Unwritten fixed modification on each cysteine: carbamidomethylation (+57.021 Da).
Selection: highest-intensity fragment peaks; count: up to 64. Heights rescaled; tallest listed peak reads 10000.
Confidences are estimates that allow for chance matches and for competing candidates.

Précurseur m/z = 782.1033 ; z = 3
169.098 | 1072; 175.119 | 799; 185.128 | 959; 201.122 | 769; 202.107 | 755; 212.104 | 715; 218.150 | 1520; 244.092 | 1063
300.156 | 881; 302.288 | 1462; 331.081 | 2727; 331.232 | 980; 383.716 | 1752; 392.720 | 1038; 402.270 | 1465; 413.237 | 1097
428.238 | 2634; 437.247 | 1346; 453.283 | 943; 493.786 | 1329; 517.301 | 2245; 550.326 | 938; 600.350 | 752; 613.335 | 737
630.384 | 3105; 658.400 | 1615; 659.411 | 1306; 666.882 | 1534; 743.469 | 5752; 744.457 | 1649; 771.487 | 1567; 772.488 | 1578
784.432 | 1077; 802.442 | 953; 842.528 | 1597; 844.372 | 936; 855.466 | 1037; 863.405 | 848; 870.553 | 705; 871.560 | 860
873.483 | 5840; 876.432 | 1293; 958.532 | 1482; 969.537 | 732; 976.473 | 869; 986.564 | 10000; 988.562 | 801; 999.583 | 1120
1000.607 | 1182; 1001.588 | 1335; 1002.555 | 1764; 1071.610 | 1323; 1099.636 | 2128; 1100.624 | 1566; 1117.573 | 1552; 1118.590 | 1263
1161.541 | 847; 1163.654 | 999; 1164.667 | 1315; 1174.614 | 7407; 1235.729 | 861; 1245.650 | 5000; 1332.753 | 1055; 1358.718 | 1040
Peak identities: 218.150 -> y(2), 331.232 -> y(3), 402.270 -> y(4), 517.301 -> y(5), 630.384 -> y(6), 743.469 -> y(7), 842.528 -> y(8), 1002.555 -> y(9), 1117.573 -> y(10), 1174.614 -> y(11), 1245.650 -> y(12), 1358.718 -> y(13), 453.283 -> b(4), 600.350 -> b(5), 802.442 -> b(7), 873.483 -> b(8), 437.247 -> b(8)++, 986.564 -> b(9), 493.786 -> b(9)++, 1099.636 -> b(10), 550.326 -> b(10)++, 201.122 -> y(2)-NH3, 784.432 -> b(7)-H2O, 392.720 -> b(7)-H2O++, 855.466 -> b(8)-H2O, 428.238 -> b(8)-H2O++, 969.537 -> b(9)-NH3, 185.128 -> int(AL), 212.104 -> int(NP), 244.092 -> int(AGD), 300.156 -> int(LDA), 413.237 -> int(ILDA)
Match: KNPIFTTALIAGDCVILDAIAK (very strong, 99%)
Modifications: only the fixed ones
Formula: C106H178N26O31S
Calculated mass: 2343.2872 Da
Intensity explained: 64%
Bonds covered: 16 of 21
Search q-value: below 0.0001
Protein match: Phosphoadenylyl-sulfate reductase (Thioredoxin) (Esi_0274_0029, D7FUM6)
Protein positions: 105-126
Protein's organism: Ectocarpus siliculosus
Residues the ladder does not order: K1-I4, A21-K22

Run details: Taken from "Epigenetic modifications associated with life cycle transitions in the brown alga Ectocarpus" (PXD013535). The sample was prepared from Ectocarpus siliculosus. Sample conditions: strain: Ec32; material: histones from isolated nuclei; extract: acid-extracted histones, SDS-PAGE gel band, protease digest. Protein digestion was performed with trypsin. Peptides were fragmented with HCD and the spectra were recorded on Q Exactive HF-X.